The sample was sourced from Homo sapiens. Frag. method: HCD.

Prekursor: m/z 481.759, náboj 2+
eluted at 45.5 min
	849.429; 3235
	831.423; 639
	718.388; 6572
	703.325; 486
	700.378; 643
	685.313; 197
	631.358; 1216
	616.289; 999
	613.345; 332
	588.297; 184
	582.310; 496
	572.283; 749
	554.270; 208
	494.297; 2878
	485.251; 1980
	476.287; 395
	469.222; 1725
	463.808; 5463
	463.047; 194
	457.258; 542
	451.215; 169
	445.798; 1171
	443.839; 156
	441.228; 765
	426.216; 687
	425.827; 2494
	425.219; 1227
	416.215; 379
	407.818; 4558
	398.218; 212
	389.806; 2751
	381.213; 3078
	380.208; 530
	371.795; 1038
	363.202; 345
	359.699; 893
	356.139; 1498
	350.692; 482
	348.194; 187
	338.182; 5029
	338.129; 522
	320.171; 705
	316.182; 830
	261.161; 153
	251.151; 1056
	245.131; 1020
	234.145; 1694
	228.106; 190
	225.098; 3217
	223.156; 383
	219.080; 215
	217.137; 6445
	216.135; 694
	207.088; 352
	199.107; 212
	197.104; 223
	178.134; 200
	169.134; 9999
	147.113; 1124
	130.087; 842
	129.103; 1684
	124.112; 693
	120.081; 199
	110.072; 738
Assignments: 718.388 is y(6), 217.137 is a(2), 338.182 is internal-SHL, 849.429 is y(7), 225.098 is internal-SH, 381.213 is y(3), 494.297 is y(4), 485.251 is internal-SHLF, 469.222 is b(4), 234.145 is y(2), 129.103 is y(1)-H2O, 356.139 is internal-MSH, 425.219 is y(7)++, 631.358 is y(5), 147.113 is y(1), 251.151 is internal-HL, 245.131 is b(2), 359.699 is y(6)++, 130.087 is y(1)-NH3, 316.182 is y(5)++, 441.228 is a(4), 110.072 is H immonium, 320.171 is internal-SHL-H2O, 216.135 is y(2)-H2O, 700.378 is y(6)-H2O, 831.423 is y(7)-H2O, 338.129 is internal-MSH-H2O, 582.310 is b(5), 350.692 is y(6)-H2O++, 476.287 is y(4)-H2O, 223.156 is internal-HL-CO, 416.215 is y(7)-H2O++, 207.088 is internal-SH-H2O, 363.202 is y(3)-H2O, 613.345 is y(5)-H2O, 197.104 is internal-SH-CO, 219.080 is internal-MS, 398.218 is internal-HLF, 120.081 is F immonium, 348.194 is internal-LFS, 451.215 is b(4)-H2O, 261.161 is internal-LF
Assignment: IMSHLFSK [very high, 99%]
Modified residues: none; Elemental formula: C44H71N11O11S; Intensity explained: 63%; Backbone bonds with an ion: 7 of 7; Protein's organism: Homo sapiens; Observed mass: 961.503 Da; Order taken from the database: none